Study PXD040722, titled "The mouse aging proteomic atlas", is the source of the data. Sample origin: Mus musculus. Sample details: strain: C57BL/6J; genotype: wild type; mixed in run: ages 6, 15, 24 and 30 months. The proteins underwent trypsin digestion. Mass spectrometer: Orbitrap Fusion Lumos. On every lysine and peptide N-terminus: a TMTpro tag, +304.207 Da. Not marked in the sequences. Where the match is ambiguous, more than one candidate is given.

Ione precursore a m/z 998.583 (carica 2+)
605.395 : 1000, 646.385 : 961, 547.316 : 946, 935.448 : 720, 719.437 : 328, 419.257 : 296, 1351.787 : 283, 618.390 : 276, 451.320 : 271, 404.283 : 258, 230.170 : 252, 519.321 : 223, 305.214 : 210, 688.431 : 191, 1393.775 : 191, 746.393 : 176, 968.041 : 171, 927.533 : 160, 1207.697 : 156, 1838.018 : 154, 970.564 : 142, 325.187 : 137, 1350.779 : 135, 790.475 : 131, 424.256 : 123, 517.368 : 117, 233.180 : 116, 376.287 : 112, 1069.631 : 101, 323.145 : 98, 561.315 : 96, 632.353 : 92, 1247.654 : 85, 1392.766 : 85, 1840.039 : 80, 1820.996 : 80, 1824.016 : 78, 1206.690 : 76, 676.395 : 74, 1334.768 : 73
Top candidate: NQVPINVHANPGK, 99%
PTMs: only the fixed ones
Chemical formula: C76[13C]14H148N22[15N]4O24
Calculated monoisotopic mass: 1995.1511 Da
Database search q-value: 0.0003
Source protein: Myomesin-1 (Myom1, Q62234)
Position in protein: 294-306
Organism: Mus musculus
Neutral mass: 1995.151 Da
Residues the ladder does not order: P4-N6, P11-G12
Labelled peaks: y3 at 605.395, b3 at 646.385, b2 at 547.316, y4 at 719.437, b1 at 419.257, a3 at 618.390, y1 at 451.320, a2 at 519.321, intact tag at 305.214, y6 at 927.533, b6 at 970.564, QVP internal at 325.187, y10 at 1350.779, y5 at 790.475, VPIN internal at 424.256, b7 at 1069.631, HAN internal at 323.145, PINVH internal at 561.315, PINVHA internal at 632.353, b8 at 1206.690